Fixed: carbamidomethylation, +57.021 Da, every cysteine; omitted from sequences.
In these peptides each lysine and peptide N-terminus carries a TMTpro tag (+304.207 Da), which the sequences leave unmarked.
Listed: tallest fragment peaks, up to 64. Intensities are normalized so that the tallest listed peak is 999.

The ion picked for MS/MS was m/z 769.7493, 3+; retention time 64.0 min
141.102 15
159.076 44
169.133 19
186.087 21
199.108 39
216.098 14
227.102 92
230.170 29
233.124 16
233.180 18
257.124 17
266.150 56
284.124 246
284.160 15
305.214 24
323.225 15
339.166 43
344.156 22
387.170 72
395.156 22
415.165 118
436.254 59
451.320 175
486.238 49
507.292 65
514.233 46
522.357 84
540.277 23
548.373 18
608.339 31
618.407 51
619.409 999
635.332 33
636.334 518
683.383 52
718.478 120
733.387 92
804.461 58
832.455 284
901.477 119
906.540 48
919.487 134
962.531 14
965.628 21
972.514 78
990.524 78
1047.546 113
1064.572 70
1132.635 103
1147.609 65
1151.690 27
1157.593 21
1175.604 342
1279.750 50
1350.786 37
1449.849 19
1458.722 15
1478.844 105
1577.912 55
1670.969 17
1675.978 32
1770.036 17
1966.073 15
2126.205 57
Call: MAEPVSAGQPEGMVPAK (0.99)
Precursor error: +0.0 ppm
Measured neutral mass: 2306.226 Da
Residues whose order the peaks leave open: P10-E11
Marked peaks:
619.409  y3
636.334  b3
1175.604  b9
832.455  b5
284.124  int. PEG
451.320  y1
919.487  b6
718.478  y4
901.477  b6-H2O
415.165  int. PEGM
1047.546  b8
1132.635  y8
733.387  b4
227.102  int. EP
522.357  y2
990.524  b7
972.514  b7-H2O
507.292  b2
1147.609  a9
436.254  b1
804.461  a5
266.150  int. PVS-H2O
906.540  y6
514.233  int. PEGMV
159.076  int. SA
199.108  int. EP-CO
608.339  a3
305.214  cleaved tag
540.277  int. PVSAGQ
344.156  int. SAGQ
186.087  int. GQ
1157.593  b9-H2O
257.124  int. AGQ
284.160  int. PVS
1458.722  b12
962.531  a7
216.098  int. SAG

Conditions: The sample was taken from Rattus norvegicus. Sample conditions: material: hippocampus; time: aged (70 weeks old at start); tmt mix: ethanol gavage and water gavage rats; fraction: 23. Proteolysis was carried out with trypsin. Measured on Q Exactive HF.